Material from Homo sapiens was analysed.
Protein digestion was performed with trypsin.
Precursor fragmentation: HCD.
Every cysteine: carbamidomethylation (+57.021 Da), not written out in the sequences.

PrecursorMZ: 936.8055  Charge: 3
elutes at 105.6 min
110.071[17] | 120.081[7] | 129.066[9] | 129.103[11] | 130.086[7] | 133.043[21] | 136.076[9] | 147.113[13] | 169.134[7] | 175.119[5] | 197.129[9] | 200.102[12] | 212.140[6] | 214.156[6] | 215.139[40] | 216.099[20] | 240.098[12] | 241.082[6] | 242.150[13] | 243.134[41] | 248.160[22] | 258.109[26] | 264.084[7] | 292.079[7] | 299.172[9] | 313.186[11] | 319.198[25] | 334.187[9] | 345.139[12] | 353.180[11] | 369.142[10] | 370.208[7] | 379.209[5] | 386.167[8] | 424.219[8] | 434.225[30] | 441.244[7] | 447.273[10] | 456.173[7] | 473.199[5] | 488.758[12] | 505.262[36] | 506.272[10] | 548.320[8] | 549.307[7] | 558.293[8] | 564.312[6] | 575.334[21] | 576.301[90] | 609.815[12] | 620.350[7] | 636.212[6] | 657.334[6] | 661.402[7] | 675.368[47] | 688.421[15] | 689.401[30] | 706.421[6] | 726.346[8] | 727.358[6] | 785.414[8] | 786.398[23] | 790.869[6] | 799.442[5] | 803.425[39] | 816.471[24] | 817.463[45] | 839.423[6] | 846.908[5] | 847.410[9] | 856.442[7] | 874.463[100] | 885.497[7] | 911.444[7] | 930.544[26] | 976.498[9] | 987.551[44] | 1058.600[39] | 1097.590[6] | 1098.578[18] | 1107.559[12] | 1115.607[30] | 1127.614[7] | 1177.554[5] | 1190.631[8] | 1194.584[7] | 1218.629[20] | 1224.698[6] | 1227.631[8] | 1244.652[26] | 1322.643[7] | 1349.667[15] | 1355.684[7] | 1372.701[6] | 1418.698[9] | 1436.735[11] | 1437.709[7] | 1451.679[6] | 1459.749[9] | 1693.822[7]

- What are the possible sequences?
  {"LEPVHLQLQCMSQEQLAQVAAN(deam)ATK": 0.99}

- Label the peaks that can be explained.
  {"147.113": "y1", "248.160": "y2", "319.198": "y3", "434.225": "y4", "505.262": "y5", "576.301": "y6", "675.368": "y7", "803.425": "y8", "874.463": "y9", "987.551": "y10", "1115.607": "y11", "1244.652": "y12", "1372.701": "y13", "1459.749": "y14", "243.134": "b2", "689.401": "b6", "817.463": "b7", "930.544": "b8", "1058.600": "b9", "1218.629": "b10", "609.815": "b10^2", "1349.667": "b11", "1693.822": "b14", "847.410": "b14^2", "911.444": "b15^2", "129.103": "y1-H2O", "130.086": "y1-NH3", "785.414": "y8-H2O", "786.398": "y8-NH3", "856.442": "y9-H2O", "1097.590": "y11-H2O", "1098.578": "y11-NH3", "549.307": "y11-H2O^2", "1227.631": "y12-NH3", "1355.684": "y13-NH3", "799.442": "b7-H2O", "1418.698": "b12-H2O", "1322.643": "b24-H2O^2", "215.139": "a2", "661.402": "a6", "1190.631": "a10", "169.134": "internal-PV-CO", "197.129": "internal-PV", "200.102": "internal-AQ", "214.156": "internal-LQ-CO", "216.099": "internal-SQ", "240.098": "internal-QE-H2O", "242.150": "internal-LQ", "258.109": "internal-QE", "264.084": "internal-CM-CO", "292.079": "internal-CM", "299.172": "internal-AQV", "313.186": "internal-QLA", "334.187": "internal-PVH", "345.139": "internal-SQE", "370.208": "internal-QLQ", "379.209": "internal-HLQ", "386.167": "internal-QEQ", "441.244": "internal-QLAQ", "447.273": "internal-PVHL", "473.199": "internal-SQEQ", "575.334": "internal-PVHLQ", "110.071": "Imm-H", "133.043": "Imm-C(cam)"}

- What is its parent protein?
  N-acetylmuramoyl-L-alanine amidase (PGLYRP2, Q96PD5), residues 346 to 370.

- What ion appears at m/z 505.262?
  The annotation at m/z 505.262 is y5, which stands for the last 5 residues (ANATK), charge 1+.